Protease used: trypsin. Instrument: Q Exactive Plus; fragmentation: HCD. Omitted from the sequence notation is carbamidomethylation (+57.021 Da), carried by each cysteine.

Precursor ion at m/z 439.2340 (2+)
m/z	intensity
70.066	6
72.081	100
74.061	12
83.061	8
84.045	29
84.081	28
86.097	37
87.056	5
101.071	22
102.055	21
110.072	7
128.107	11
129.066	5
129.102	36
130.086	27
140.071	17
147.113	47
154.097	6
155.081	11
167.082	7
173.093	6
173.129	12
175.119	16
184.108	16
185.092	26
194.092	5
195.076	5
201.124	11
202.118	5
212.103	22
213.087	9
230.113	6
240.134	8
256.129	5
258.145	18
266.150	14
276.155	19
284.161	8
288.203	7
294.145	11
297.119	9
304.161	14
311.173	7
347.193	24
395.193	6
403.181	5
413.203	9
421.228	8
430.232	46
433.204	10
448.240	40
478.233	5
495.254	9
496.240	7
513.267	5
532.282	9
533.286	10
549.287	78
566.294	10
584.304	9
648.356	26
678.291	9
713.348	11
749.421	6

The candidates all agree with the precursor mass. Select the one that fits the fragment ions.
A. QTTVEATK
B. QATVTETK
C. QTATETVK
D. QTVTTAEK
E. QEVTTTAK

D = QTVTTAEK. The counts of b and y ions that match are 5 for A, 1 for B, 3 for C, 8 for D and 1 for E.

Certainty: confident
Fragment ions: 72.081 is immonium V, 74.061 is immonium T, 84.045 is immonium E-H2O, 84.081 is immonium K-NH3, 101.071 is a1, 102.055 is immonium E, 129.102 is y1-H2O, 130.086 is y1-NH3, 147.113 is y1, 155.081 is TA-H2O internal, 173.093 is TA internal, 173.129 is TV-CO internal, 201.124 is TV internal, 202.118 is a2, 212.103 is b2-H2O, 213.087 is b2-NH3, 230.113 is b2, 258.145 is y2-H2O, 276.155 is y2, 311.173 is b3-H2O, 347.193 is y3, 403.181 is TTAE internal, 413.203 is b4-NH3, 430.232 is b4, 448.240 is y4, 513.267 is b5-H2O, 549.287 is y5, 584.304 is b6-H2O, 648.356 is y6, 713.348 is b7-H2O